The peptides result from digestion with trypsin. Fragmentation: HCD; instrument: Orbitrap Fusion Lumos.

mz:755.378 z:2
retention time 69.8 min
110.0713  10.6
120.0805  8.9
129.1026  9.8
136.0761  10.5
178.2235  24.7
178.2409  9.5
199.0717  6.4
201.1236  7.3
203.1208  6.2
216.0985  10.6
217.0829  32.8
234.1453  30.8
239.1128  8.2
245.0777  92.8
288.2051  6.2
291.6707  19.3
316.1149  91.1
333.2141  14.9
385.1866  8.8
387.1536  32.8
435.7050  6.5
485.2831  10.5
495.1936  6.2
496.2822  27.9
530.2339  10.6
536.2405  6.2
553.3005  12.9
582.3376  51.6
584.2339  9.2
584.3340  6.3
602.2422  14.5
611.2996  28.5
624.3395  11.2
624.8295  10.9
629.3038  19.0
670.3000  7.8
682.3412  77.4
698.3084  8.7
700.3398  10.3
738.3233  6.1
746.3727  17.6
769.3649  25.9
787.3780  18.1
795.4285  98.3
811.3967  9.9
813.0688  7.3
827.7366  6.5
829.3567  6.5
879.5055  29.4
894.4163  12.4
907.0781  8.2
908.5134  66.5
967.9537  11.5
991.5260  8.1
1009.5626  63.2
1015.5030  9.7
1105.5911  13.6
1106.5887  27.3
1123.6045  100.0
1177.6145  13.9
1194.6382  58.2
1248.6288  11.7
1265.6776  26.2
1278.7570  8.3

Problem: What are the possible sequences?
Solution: DEAANTLLADYVSK
Certainty: high

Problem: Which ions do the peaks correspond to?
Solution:
y2: 234.1453
y3: 333.2141
y4: 496.2822
y5: 611.2996
y6: 682.3412
y7: 795.4285
y8: 908.5134
y9: 1009.5626
y10: 1123.6045
y11: 1194.6382
y12: 1265.6776
b2: 245.0777
b3: 316.1149
b4: 387.1536
b6: 602.2422
y1-H2O: 129.1026
y10-H2O: 1105.5911
y10-NH3: 1106.5887
y10-H2O++: 553.3005
y11-NH3: 1177.6145
y12-H2O++: 624.3395
y12-NH3++: 624.8295
b6-H2O: 584.2339
b7-NH3: 698.3084
a2: 217.0829
prec-H2O++: 746.3727
internal NT: 216.0985
Y immonium: 136.0761

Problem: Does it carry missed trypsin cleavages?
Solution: Zero.

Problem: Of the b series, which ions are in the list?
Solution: b2, b3, b4 and b6.

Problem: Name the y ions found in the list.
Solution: y2, y3, y4, y5, y6, y7, y8, y9, y10, y11 and y12.